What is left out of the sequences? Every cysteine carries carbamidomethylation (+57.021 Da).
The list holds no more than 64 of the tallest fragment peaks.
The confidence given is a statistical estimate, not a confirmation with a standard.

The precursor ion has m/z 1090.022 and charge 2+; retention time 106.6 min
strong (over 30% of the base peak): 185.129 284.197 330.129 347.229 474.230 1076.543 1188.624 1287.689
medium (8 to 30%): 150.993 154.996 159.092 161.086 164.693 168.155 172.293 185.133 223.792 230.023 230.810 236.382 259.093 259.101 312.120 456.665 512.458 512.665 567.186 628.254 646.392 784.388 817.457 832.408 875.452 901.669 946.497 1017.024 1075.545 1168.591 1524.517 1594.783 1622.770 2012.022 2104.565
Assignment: EEAFDNWVIEEGNWLSLK 99%
PTMs: none
Molecular formula: C100H143N23O32
Calculated mass: 2178.0269 Da
Observed mass: 2178.029 Da
Matched peaks:
m/z 159.092: Imm-W
m/z 259.093: b2
m/z 312.120: b3-18
m/z 330.129: b3
m/z 347.229: y3
m/z 646.392: y5
m/z 817.457: y7
m/z 946.497: y8
m/z 1075.545: y9
m/z 1188.624: y10
m/z 1287.689: y11

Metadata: Digest: trypsin. Source instrument: Q Exactive.